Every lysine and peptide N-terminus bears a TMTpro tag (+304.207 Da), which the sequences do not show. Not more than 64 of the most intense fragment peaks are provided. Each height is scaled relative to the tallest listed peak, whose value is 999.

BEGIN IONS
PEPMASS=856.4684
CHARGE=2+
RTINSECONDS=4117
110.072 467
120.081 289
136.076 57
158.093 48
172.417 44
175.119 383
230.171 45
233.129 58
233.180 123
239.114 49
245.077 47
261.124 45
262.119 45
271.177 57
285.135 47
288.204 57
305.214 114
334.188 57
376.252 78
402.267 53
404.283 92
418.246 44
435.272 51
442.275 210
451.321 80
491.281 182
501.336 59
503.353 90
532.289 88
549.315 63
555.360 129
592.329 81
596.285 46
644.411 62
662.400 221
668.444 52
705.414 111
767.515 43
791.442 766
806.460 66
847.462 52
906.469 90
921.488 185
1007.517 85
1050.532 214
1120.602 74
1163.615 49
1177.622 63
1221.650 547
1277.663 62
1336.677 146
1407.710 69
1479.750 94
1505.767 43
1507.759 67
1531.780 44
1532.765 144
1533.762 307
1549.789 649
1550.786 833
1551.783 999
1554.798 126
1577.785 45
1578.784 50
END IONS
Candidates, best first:
* ADTLTDEINFLR - near certain, 99%
Calculated monoisotopic mass: 1710.9113 Da
Backbone bonds with an ion: 11 of 11
Precursor neutral mass: 1710.922 Da
Order not fixed by the main ion series: none
Peak labels: 791.442 (y6); 1221.650 (y10); 175.119 (y1); 120.081 (imm F); 662.400 (y5); 1050.532 (b7); 921.488 (b6); 491.281 (b2); 1336.677 (y11); 305.214 (tag ion); 705.414 (b4); 906.469 (y7); 532.289 (y4-NH3); 1007.517 (y8); 592.329 (b3); 376.252 (b1); 1120.602 (y9); 1407.710 (b10-NH3); 806.460 (b5); 549.315 (y4); 1277.663 (b9); 271.177 (y2-NH3); 288.204 (y2); 847.462 (precursor-H2O++); 435.272 (y3); 1163.615 (b8); 158.093 (y1-NH3); 245.077 (DE internal); 262.119 (NF internal); 418.246 (y3-NH3)

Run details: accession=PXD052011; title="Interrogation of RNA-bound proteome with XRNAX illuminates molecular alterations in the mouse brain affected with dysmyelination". Source species: Mus musculus. Recorded for this sample: material: whole brain. Proteolysis was carried out with trypsin. These are HCD spectra acquired on Q Exactive HF-X.